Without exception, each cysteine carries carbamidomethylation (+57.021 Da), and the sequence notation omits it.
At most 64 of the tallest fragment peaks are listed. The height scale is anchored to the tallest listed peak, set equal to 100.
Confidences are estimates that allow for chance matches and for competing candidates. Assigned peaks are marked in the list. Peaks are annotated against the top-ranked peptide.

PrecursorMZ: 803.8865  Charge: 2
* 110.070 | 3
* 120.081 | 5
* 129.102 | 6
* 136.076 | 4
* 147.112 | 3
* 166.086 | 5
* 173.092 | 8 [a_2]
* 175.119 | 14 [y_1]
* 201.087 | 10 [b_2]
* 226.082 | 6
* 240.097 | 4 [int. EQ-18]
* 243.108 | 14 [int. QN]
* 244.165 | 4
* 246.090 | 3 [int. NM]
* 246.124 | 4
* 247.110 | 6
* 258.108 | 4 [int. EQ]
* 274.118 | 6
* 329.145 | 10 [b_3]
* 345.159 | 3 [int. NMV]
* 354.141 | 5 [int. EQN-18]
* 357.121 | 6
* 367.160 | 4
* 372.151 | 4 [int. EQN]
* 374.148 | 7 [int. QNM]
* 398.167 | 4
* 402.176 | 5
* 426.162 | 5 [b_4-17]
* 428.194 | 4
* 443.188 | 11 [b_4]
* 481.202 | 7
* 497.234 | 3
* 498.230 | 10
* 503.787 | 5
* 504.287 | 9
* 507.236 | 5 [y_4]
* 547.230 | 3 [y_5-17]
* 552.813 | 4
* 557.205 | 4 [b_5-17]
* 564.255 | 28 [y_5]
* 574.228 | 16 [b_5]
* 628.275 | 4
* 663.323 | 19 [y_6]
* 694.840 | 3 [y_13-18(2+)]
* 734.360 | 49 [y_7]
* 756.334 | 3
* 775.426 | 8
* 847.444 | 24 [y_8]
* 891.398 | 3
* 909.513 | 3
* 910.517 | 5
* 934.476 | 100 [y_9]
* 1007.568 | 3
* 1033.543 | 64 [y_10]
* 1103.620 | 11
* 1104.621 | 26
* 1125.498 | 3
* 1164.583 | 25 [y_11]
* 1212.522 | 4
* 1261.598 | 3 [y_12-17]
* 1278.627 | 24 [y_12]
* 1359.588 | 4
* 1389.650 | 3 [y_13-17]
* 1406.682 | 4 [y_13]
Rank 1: AEQNMVSIAVGCATR - confident
Modifications: only the fixed ones
Elemental formula: C64H111N21O23S2
Theoretical neutral mass: 1605.7603 Da
Bond coverage: 11 of 14
Protein match: Transketolase (TKT, P29401)
Protein positions: 365-379
Order taken from the database: A1-E2, C12-T14

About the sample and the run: The sample comes from Homo sapiens. Recorded for this sample: clinical group: histologically normal; time: adult; material: B cells; extract: basic reversed-phase peptide fractionation; method: basic reversed-phase fractionation, LTQ Orbitrap Elite; fraction: 13. The method of fragmentation was HCD.